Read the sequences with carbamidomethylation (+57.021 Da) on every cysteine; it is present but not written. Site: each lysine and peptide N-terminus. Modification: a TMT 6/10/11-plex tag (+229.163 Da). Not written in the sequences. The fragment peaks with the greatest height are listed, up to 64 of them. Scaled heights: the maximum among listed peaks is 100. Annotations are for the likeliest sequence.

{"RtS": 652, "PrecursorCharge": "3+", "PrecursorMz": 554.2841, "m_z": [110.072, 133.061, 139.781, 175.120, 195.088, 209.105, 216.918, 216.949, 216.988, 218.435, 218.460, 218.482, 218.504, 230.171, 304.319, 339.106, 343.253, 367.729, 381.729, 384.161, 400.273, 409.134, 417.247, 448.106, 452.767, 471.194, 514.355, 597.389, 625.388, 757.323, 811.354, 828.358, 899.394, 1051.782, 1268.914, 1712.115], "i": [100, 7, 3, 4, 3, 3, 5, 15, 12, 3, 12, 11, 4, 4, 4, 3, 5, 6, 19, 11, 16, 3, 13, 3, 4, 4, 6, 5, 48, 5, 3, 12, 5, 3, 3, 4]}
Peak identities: y1 +N (133.061); y4 +HGG (384.161); y5 +S (471.194); y8 +TNA (757.323); y9 +A (828.358); y10 +A (899.394); b1 +I (343.253); b2 +G (400.273); b4 +PQ (625.388); b5(2+) +H (381.729); b6(2+) +A (417.247); b7(2+) +A (452.767); a4 (597.389); HG internal (195.088); HA internal (209.105); Imm-H (110.072); cleaved tag (230.171)
Ranked matches: {"IGPQHAATNASHGGN": "99%"}
Modified residues: only the fixed ones; Share of listed intensity explained: 71%; Cleavages seen: 9 of 14; Taxon: Rattus norvegicus; Cleavage: one end was not made by the enzyme

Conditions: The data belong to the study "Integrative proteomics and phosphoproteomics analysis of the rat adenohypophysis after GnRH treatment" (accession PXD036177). The sample derives from Rattus norvegicus. Sample details: material: adenohypophysis; multiplexed conditions: negative control and GnRH (gonadorelin) treated. Protease for the digest: trypsin. Run on Q Exactive HF, fragmented with HCD.